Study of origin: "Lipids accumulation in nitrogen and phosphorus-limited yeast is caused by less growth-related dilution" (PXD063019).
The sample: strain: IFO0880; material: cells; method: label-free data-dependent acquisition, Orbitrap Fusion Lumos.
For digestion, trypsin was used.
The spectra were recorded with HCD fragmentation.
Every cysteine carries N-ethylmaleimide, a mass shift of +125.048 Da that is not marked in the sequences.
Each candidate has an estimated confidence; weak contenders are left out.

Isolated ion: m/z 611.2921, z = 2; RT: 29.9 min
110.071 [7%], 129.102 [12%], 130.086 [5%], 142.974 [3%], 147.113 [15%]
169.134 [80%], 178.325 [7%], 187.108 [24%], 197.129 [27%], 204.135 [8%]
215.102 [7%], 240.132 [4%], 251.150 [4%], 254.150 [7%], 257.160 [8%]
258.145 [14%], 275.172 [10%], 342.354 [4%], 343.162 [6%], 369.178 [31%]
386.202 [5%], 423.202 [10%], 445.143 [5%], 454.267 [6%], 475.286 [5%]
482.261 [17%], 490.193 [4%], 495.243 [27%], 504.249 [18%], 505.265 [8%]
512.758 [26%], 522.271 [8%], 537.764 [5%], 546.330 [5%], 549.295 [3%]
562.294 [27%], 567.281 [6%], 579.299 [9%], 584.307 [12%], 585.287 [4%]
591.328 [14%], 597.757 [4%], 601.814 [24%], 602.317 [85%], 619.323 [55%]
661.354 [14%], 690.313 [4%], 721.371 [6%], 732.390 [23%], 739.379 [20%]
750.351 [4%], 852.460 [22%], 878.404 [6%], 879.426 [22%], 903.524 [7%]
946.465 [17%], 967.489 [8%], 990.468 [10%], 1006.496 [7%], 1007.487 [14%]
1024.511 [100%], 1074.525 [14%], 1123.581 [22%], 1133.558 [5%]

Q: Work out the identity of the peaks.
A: y_1 +K at 147.113 | y_2 +G at 204.135 | y_5 +SAL at 475.286 | y_6 +A at 546.330 | y_7 +D at 661.354 | y_8 +A at 732.390 | y_9 +M[Oxidation] at 879.426 | y_10 +Q at 1007.487 | y_10^2+ at 504.249 | b_2 +DV at 215.102 | b_3 +Q at 343.162 | b_4 +M[Oxidation] at 490.193 | y_1-18 at 129.102 | y_1-17 at 130.086 | y_10-17 at 990.468 | y_10-18^2+ at 495.243 | a_2 at 187.108 | precursor-64^2+ at 579.299

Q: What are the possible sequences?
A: DVQM[Oxidation]ADASALGK
Estimated confidence: very strong
Other candidates: none found

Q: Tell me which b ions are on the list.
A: b2, b3 and b4.

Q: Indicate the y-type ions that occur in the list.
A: y1, y2, y5, y6, y7, y8, y9 and y10.

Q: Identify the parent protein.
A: RHTO0S08e01354g1_1 (RHTO0S_08e01354g, A0A061B921, Rhodotorula toruloides), residues 191 to 202 (other genes whose proteins hold it: 3).